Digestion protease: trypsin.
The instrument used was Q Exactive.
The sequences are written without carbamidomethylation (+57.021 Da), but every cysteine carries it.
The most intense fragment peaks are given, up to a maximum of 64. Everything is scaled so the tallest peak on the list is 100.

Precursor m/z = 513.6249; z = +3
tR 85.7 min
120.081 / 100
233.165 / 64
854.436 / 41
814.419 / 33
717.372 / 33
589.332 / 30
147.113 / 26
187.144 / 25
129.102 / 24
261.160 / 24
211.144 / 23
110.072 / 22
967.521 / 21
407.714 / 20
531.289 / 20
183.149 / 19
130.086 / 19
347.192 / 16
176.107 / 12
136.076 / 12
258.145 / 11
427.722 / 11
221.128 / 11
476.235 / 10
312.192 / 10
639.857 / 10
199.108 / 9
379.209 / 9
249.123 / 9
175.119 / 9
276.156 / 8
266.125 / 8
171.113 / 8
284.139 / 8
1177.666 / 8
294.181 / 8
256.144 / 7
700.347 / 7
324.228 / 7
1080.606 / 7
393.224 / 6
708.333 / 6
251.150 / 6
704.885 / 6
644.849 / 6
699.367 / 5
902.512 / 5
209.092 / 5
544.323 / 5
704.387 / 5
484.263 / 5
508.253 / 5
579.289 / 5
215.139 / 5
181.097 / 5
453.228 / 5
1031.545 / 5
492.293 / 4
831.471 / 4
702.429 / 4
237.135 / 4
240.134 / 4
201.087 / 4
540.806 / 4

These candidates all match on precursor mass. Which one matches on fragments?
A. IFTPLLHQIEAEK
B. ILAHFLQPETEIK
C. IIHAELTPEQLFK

A.

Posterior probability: 0.99
Matched peaks:
- 120.081: Imm-F
- 233.165: a2
- 854.436: y7
- 717.372: y6
- 589.332: y10 2+
- 147.113: y1
- 129.102: y1-H2O
- 261.160: b2
- 211.144: internal PL
- 110.072: Imm-H
- 967.521: y8
- 183.149: internal PL-CO
- 130.086: y1-NH3
- 347.192: y3
- 258.145: y2-H2O
- 427.722: y7 2+
- 221.128: internal FT-CO
- 476.235: y4
- 312.192: internal TPL
- 639.857: y11 2+
- 199.108: internal TP
- 379.209: internal LHQ
- 249.123: internal FT
- 276.156: y2
- 266.125: internal HQ
- 171.113: internal TP-CO
- 1177.666: y10
- 294.181: internal TPL-H2O
- 700.347: y6-NH3
- 324.228: internal PLL
- 1080.606: y9
- 393.224: y10 3+
- 251.150: internal LH
- 704.885: y12-H2O 2+ M+1
- 699.367: y6-H2O
- 704.387: y12-H2O 2+
- 484.263: y8 2+
- 508.253: internal HQIE
- 181.097: internal TP-H2O
- 492.293: internal LLHQ
- 702.429: internal PLLHQI
- 201.087: internal EA
- 540.806: y9 2+